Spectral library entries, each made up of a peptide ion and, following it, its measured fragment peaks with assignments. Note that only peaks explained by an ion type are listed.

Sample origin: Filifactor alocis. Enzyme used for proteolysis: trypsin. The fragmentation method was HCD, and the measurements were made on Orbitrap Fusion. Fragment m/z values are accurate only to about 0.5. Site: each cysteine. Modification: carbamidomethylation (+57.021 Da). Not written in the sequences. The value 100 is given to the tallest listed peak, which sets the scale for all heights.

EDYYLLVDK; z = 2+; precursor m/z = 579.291
1. 147.07|20 = y1
2. 217.08|15 = a2
3. 227.12|34 = b2-H2O
4. 245.00|22 = b2
5. 262.09|70 = y2
6. 344.10|7 = y3-NH3
7. 361.18|55 = y3
8. 362.12|13 = y3 M+1
9. 390.11|28 = b3-H2O
10. 408.09|6 = b3
11. 456.29|4 = y4-H2O
12. 474.25|72 = y4
13. 475.24|14 = y4 M+1
14. 587.34|100 = y5
15. 588.27|20 = y5 M+1
16. 666.29|9 = b5-H2O
17. 750.34|55 = y6
18. 751.35|22 = y6 M+1
19. 913.47|31 = y7
20. 914.36|6 = y7 M+1
Chance of being right: 99%

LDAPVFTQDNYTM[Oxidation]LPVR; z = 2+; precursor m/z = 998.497
1. 229.06|22 = b2
2. 300.14|28 = b3
3. 371.15|72 = y3
4. 397.17|23 = b4
5. 496.28|19 = b5
6. 631.23|28 = y5
7. 643.26|17 = b6
8. 744.30|29 = b7
9. 800.79|22 = y13^2+
10. 839.98|31 = y14-H2O^2+
11. 848.95|100 = y14^2+
12. 884.52|26 = y15^2+
13. 1009.31|24 = y8
14. 1124.42|33 = y9
15. 1125.42|20 = y9 M+1
16. 1252.54|48 = y10
17. 1253.46|31 = y10 M+1
18. 1353.51|42 = y11
19. 1354.51|43 = y11 M+1
20. 1500.60|66 = y12
21. 1501.61|47 = y12 M+1
Chance of being right: 99%